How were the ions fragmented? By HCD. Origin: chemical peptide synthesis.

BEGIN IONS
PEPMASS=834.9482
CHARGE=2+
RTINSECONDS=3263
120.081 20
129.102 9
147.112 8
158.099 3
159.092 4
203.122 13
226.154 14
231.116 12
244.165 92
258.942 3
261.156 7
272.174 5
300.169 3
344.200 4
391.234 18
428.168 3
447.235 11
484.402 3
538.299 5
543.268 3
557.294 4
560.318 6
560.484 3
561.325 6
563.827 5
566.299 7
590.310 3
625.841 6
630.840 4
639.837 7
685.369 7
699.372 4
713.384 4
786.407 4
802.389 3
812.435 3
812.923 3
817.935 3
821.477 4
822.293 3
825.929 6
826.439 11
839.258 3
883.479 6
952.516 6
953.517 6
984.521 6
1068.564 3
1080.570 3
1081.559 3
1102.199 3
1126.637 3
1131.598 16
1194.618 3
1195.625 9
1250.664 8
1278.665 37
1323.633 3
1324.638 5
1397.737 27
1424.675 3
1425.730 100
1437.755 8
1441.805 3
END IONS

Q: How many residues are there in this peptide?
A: The peptide has 13 residues.

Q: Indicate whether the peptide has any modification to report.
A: No, nothing to report.

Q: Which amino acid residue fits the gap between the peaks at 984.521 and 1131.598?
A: Gap: 147.077 | Match: phenylalanine (F) | Residue mass: 147.068

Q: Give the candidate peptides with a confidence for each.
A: WLQDRIATFFFPK
Conf.: 99%
Other possibilities: nothing close

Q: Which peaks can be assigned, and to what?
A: imm(F) (120.081); y1-H2O (129.102); y1 (147.112); imm(W) (159.092); y2-H2O (226.154); y2 (244.165); a2 (272.174); b2 (300.169); y3 (391.234); y4 (538.299); b9-H2O(2+) (557.294); y9(2+) (563.827); b9(2+) (566.299); b10-H2O(2+) (630.840); b10(2+) (639.837); y5 (685.369); y6 (786.407); b6 (812.435); parent-H2O(2+) (825.929); parent-NH3(2+) (826.439); b7 (883.479); y8-H2O (952.516); y8-NH3 (953.517); b8 (984.521); y9 (1126.637); b9 (1131.598); a10 (1250.664); b10 (1278.665); a11 (1397.737); b11 (1425.730)

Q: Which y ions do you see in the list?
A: y1, y2, y3, y4, y5, y6 and y9.

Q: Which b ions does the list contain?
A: b2, b6, b7, b8, b9, b10 and b11.

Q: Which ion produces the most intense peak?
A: The signal at m/z 1425.730 is annotated b11: the first 11 residues (WLQDRIATFFF), charge 1+.

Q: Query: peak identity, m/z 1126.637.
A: m/z 1126.637 is identified as y9, representing the last 9 residues (RIATFFFPK), charge 1+.